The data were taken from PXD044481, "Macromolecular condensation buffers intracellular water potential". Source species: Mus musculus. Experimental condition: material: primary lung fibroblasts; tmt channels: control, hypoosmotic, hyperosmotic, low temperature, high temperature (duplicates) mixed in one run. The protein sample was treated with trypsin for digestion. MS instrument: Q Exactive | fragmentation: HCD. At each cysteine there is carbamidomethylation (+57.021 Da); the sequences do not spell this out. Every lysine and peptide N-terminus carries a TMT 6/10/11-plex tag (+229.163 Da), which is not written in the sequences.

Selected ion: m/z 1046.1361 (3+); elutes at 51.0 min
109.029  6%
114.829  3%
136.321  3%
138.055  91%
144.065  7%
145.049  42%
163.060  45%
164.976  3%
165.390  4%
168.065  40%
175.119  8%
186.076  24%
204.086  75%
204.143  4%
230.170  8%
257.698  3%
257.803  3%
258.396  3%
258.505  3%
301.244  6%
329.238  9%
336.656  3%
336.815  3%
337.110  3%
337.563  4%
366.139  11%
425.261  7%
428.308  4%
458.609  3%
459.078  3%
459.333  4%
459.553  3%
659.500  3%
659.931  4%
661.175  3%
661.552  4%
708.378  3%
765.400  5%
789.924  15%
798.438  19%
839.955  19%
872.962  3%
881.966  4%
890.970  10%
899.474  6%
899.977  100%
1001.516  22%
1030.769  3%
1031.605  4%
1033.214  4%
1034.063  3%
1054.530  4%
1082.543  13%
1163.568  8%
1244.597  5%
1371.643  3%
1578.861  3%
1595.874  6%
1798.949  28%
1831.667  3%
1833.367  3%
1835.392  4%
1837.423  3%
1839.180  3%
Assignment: VVN(HexNAc2Hex7)STTGPGEHLR [very likely]
Modified residues: an N-glycan of composition HexNAc2Hex7 on N3
Calculated monoisotopic mass: 3135.3915 Da
Matched intensity: 66%
Organism: Mus musculus
Order not shown by the fragments: S4-T6, P8-E10, H11-L12
Fragment annotation: 138.055 [HexNAc fragment]; 144.065 [HexNAc fragment]; 168.065 [HexNAc-2H2O]; 175.119 [y1]; 186.076 [HexNAc-H2O]; 204.086 [HexNAc]; 230.170 [tag ion]; 301.244 [a1]; 329.238 [b1]; 366.139 [HexHexNAc]; 425.261 [y3]; 428.308 [b2]; 708.378 [y6]; 765.400 [y7]; 798.438 [Y0(2+)]; 899.977 [Y1(2+)]; 1001.516 [Y2(2+)]; 1054.530 [y10]; 1082.543 [Y3(2+)]; 1163.568 [Y4(2+)]; 1244.597 [Y5(2+)]; 1595.874 [Y0]; 1798.949 [Y1]